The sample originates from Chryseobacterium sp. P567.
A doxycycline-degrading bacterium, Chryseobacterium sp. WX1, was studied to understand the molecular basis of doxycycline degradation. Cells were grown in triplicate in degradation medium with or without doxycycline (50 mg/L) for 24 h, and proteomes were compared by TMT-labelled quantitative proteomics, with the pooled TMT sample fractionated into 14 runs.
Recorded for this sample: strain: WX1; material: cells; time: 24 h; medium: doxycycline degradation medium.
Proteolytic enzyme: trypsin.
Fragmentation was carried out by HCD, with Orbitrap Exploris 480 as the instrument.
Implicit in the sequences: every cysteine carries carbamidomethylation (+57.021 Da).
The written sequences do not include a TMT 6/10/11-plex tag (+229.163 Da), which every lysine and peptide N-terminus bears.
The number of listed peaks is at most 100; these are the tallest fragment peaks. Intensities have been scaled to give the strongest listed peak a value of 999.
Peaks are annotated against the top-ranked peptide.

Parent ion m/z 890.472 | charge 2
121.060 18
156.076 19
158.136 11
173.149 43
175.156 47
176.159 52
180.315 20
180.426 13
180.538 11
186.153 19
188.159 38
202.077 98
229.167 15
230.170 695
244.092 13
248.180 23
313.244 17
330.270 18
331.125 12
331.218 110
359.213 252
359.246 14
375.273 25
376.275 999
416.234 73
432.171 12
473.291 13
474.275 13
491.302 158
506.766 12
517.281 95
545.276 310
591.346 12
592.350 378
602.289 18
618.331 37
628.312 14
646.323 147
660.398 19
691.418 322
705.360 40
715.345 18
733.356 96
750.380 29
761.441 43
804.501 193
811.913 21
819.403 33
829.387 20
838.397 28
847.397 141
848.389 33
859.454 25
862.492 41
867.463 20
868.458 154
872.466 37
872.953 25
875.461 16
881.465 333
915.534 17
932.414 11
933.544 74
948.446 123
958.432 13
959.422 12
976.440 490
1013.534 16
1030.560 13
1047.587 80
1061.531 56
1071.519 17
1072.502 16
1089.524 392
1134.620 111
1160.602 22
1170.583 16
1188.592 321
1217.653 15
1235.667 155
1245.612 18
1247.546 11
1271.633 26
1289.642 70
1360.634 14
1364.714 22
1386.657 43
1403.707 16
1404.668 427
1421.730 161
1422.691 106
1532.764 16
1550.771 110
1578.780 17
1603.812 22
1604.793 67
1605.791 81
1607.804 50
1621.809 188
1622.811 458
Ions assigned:
- y1, 376.28
- tag ion, 230.17
- b7, 976.44
- b11, 1404.67
- b8, 1089.52
- y3, 592.35
- parent-H2O(2+), 881.47
- y4, 691.42
- b9, 1188.59
- b3, 545.28
- b1, 359.21
- y5, 804.50
- y11, 1421.73
- y2, 491.30
- y9, 1235.67
- b4, 646.32
- b6, 847.40
- a7, 948.45
- y8, 1134.62
- a1, 331.22
- b5, 733.36
- a3, 517.28
- y7, 1047.59
- y6, 933.54
- b2, 416.23
- b10, 1289.64
- a8, 1061.53
- b11-H2O, 1386.66
- a5, 705.36
- y9(2+), 618.33
- a6, 819.40
- b10-H2O, 1271.63
- y10, 1364.71
- a9, 1160.60
- b6-H2O, 829.39
- b5-H2O, 715.35
- y6-H2O, 915.53
- b8-H2O, 1071.52
- b8-NH3, 1072.50
- b9-H2O, 1170.58
- y9-H2O, 1217.65
- b4-H2O, 628.31
- y1-NH3, 359.25
- b7-H2O, 958.43
- y7-NH3, 1030.56
- int NE, 244.09
- y2-NH3, 474.28
- y2-H2O, 473.29
- b7-NH3, 959.42
- int ETSN, 432.17
- int SNE, 331.13
Rank 1: EGETSNEIVTDK - firm, 99%
Modified residues: only the fixed ones | Share of listed intensity explained: 77% | Measured neutral mass: 1778.929 Da | Order taken from the database: none